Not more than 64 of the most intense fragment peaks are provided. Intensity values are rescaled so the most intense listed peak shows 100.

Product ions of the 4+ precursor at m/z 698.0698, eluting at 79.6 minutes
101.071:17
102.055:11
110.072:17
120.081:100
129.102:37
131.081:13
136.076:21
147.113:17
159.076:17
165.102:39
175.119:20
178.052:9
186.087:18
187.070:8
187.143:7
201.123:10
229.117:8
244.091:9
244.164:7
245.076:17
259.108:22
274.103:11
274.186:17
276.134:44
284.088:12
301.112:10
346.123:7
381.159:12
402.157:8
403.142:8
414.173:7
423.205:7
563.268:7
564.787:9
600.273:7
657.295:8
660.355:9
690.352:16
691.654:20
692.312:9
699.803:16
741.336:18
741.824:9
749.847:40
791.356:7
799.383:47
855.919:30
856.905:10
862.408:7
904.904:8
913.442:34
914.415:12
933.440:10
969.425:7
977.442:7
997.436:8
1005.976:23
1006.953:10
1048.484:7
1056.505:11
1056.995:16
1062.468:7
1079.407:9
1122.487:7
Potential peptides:
1) FQSADETGQDLVNANHEASDEVREK 90%
Calculated monoisotopic mass: 2788.2536 Da
Matched intensity: 62%
Cleavages seen: 10 of 24
Organism: Homo sapiens
Order taken from the database: F1-Q2, S3-E6, G8-Q9, N13-A14, N15-D20, E21-E24
Peak assignments: 147.11 [y1], 660.36 [y5], 657.30 [y11^2+], 749.85 [y13^2+], 799.38 [y14^2+], 855.92 [y15^2+], 913.44 [y16^2+], 1005.98 [y18^2+], 1056.51 [y19^2+], 276.13 [b2], 1079.41 [b10], 129.10 [y1-H2O], 423.21 [y7-NH3^2+], 741.34 [y13-NH3^2+], 259.11 [b2-NH3], 131.08 [SA-CO internal], 159.08 [SA internal], 186.09 [GQ internal], 187.07 [AD internal], 201.12 [DL-CO internal], 229.12 [DL internal], 244.09 [QD internal], 245.08 [DE internal], 274.10 [SAD internal], 301.11 [GQD internal], 346.12 [DET internal], 101.07 [immonium Q], 102.06 [immonium E], 110.07 [immonium H], 120.08 [immonium F]

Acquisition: The biological material was derived from Homo sapiens. Experimental condition: strain: primary erythroid progenitor (CFU-E) cells; material: whole cell lysate; clinical group: healthy donor; treatment: unstimulated, growth factor deprived; method: label-free LC-MS/MS, Q Exactive. Enzyme: trypsin. The data were collected using HCD fragmentation.